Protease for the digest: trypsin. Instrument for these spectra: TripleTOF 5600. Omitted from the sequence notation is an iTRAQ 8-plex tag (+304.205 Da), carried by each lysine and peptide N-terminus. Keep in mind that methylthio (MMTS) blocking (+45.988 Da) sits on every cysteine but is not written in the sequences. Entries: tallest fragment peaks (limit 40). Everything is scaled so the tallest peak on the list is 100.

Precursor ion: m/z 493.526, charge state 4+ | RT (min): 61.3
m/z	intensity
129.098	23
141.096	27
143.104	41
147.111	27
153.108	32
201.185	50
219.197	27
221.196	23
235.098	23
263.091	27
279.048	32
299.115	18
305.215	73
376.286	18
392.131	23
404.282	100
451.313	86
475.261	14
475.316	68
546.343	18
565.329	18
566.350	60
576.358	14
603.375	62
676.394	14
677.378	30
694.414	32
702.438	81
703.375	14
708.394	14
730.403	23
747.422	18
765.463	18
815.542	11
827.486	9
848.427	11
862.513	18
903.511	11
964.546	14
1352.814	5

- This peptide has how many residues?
  It contains 13 residues.

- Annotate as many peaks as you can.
  int CE at 279.048; whole tag at 305.215; a1 at 376.286; int LCE at 392.131; b1 at 404.282; y1 at 451.313; b2 at 475.316; y2 at 566.350; b4 at 603.375; y3-H2O at 676.394; y3-NH3 at 677.378; y3 at 694.414; b5 at 702.438; y4-H2O at 747.422; b6 at 815.542

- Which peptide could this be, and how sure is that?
  VAAGVLCELAQDK
P(correct): 99%

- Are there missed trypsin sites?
  The peptide contains none.

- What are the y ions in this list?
  y1, y2 and y3.

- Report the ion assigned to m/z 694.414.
  You are looking at y3 at m/z 694.414, which corresponds to the last 3 residues (QDK), charge 1+.

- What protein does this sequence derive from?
  Junction plakoglobin (JUP, P14923), residues 603 to 615 (other genes whose proteins hold it: 1).